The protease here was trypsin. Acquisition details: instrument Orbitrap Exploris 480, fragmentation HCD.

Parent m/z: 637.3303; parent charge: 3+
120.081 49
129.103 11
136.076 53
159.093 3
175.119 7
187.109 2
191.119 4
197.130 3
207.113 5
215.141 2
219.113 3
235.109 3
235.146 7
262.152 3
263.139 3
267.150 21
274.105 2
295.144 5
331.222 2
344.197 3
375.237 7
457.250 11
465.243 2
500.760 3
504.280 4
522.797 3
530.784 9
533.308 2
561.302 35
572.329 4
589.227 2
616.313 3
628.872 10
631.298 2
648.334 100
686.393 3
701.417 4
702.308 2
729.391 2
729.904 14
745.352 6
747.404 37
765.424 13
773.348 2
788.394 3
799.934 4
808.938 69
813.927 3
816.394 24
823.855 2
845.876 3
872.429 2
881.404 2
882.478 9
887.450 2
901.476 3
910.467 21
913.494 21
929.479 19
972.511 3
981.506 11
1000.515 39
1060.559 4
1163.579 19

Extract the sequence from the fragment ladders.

Neutral mass 1908.969 Da (precursor m/z 637.3303, 3+).

y ions read from the C-terminal end; the starting point is water plus a proton (19.018):
y1 175.119: +156.101 = R
y2 262.152: +87.033 = S
y3 375.237: +113.085 = L/I
y4 504.280: +129.043 = E
y5 561.302: +57.022 = G
y6 648.334: +87.032 = S
y7 747.404: +99.070 = V
y8 910.467: +163.063 = Y
y9 981.506: +71.039 = A
Remainder from the last y ion to MH+: 928.47 = a gap (residues unknown)

b ions, from the N-terminus, starting at a proton (1.007):
b ion 616.313: +615.306 = a gap (residues unknown)
b ion 745.352: +129.039 = E
b ion 816.394: +71.042 = A
b ion 929.479: +113.085 = L/I
b ion 1000.515: +71.036 = A
b ion 1163.579: +163.064 = Y

From these steps alone: [615.306]EALAYVSGELSR. L = Leu or Ile.

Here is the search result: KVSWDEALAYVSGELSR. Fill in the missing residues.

615.306 = KVSWD (calculated 615.302)
The peptide's calculated mass is 1908.958 Da.

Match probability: 99%
Annotation: imm(Y) 136.08, imm(W) 159.09, y1 175.12, int(VS) 187.11, int(AY-CO) 207.11, int(AY) 235.11, int(YV-CO) 235.15, y2 262.15, int(YV) 263.14, int(SGE) 274.11, y3 375.24, b8++ 465.24, b9++ 500.76, y4 504.28, y5 561.30, b5 616.31, y6 648.33, y7-H2O 729.39, b6 745.35, y7 747.40, a7 788.39, b7 816.39, y8 910.47, b8 929.48, y9 981.51, b9 1000.52, b10 1163.58